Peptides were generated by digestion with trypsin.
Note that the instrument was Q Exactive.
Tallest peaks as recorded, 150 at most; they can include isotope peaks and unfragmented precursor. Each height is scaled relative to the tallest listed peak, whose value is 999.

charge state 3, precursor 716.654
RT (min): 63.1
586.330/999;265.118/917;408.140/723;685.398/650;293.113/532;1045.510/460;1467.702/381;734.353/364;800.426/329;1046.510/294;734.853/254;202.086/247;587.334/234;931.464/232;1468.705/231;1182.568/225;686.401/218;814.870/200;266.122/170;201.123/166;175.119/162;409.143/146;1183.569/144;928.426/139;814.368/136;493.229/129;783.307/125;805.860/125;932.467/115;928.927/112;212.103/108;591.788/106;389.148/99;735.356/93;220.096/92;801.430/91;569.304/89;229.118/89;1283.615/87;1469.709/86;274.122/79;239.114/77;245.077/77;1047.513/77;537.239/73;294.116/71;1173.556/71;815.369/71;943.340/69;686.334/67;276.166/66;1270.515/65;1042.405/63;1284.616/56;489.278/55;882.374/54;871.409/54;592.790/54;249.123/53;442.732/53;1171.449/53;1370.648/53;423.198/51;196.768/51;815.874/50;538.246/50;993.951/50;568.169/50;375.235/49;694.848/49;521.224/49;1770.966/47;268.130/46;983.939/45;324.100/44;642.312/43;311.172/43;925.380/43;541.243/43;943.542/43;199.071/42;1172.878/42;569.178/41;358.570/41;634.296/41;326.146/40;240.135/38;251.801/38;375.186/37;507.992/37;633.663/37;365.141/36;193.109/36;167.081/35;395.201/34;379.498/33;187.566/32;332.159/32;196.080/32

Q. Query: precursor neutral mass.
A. In daltons, 2146.940, from (m/z − 1.00728) × 3.

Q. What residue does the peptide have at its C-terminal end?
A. Arginine, symbol R.

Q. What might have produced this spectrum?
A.
1. YEDIC[Carbamidomethyl]PSTHNMDVPNVTR: near certain

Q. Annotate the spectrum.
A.
mz,ion
586.330,y5
265.118,a2
408.140,b3
685.398,y6
293.113,b2
1045.510,y9
1467.702,y13
734.353,y13 2+
800.426,y7
1046.510,y9 iso1
734.853,y13 2+ iso1
587.334,y5 iso1
931.464,y8
1468.705,y13 iso1
1182.568,y10
686.401,y6 iso1
814.870,y14 2+ iso1
266.122,a2 iso1
201.123,int VT
175.119,y1
409.143,b3 iso1
1183.569,y10 iso1
928.426,y16 2+
814.368,y14 2+
493.229,a4
805.860,y14-NH3 2+
932.467,y8 iso1
928.927,y16 2+ iso1
212.103,int PN
591.788,y10 2+
389.148,int DIC[Carbamidomethyl]
735.356,y13 2+ iso2
801.430,y7 iso1
569.304,y5-NH3
229.118,int DI
1283.615,y11
1469.709,y13 iso2
274.122,int IC[Carbamidomethyl]
239.114,int TH
245.077,int ED
1047.513,y9 iso2
537.239,int PSTHN
294.116,b2 iso1
815.369,y14 2+ iso2
276.166,y2
1284.616,y11 iso1
489.278,y4
1370.648,y12
423.198,int PSTH
815.874,y14 2+ iso3
538.246,int PSTHN iso1
375.235,y3
521.224,b4
983.939,y17-H2O 2+
642.312,y11 2+
311.172,int VPN
326.146,int STH

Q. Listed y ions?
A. y1, y2, y3, y4, y5, y6, y7, y8, y9, y10, y11, y12, y13, y14 and y16.

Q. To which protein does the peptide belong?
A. Eukaryotic translation initiation factor 5A (LOC127361630, A0A8P4KCQ4), residues 68 to 85.